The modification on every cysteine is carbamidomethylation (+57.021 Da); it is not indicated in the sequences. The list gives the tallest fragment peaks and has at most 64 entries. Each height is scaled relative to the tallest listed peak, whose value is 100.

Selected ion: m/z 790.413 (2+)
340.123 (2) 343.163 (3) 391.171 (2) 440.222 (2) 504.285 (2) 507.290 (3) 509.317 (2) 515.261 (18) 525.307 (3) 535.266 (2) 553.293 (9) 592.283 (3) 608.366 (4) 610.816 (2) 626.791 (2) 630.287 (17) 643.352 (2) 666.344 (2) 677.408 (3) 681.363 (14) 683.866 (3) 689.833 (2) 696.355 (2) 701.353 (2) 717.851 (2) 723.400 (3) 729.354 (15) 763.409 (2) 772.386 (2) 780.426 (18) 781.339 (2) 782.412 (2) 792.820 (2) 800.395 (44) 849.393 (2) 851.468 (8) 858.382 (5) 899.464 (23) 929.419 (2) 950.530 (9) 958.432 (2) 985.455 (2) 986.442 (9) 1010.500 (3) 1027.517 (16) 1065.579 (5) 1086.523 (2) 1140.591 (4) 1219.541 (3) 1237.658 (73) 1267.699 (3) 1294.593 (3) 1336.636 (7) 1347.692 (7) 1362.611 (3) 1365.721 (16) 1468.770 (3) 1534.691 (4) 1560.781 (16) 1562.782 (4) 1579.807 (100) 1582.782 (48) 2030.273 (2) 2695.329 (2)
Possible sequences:
* VDQPLQVAVDPAN(deam)GR (probable)
Elemental formula: C67H110N20O24
Share of listed intensity explained: 70%
Observed mass: 1578.811 Da
Residues whose order the peaks leave open: V1-D2, P11-R15
Annotation: 343.163 = b3; 440.222 = b4; 515.261 = y5; 525.307 = a5; 553.293 = b5; 610.816 = y12-17^2; 630.287 = y6; 681.363 = b6; 729.354 = y7; 763.409 = b7-17; 780.426 = b7; 800.395 = y8; 851.468 = b8; 899.464 = y9; 950.530 = b9; 1010.500 = y10-17; 1027.517 = y10; 1140.591 = y11; 1237.658 = y12; 1347.692 = y13-18; 1365.721 = y13; 1579.807 = parent

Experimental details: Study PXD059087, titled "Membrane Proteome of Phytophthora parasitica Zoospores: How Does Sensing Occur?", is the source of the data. Species sampled: Phytophthora nicotianae. Recorded for this sample: material: zoospore flagella membrane fraction; time: zoospore stage; medium: V8 liquid medium, then 2% water agar for 7 days, zoospores released in water; extract: membrane-enriched (Mem-PER), SDS-PAGE gel band in-gel tryptic digest. For digestion, trypsin was used. MS used: timsTOF Pro.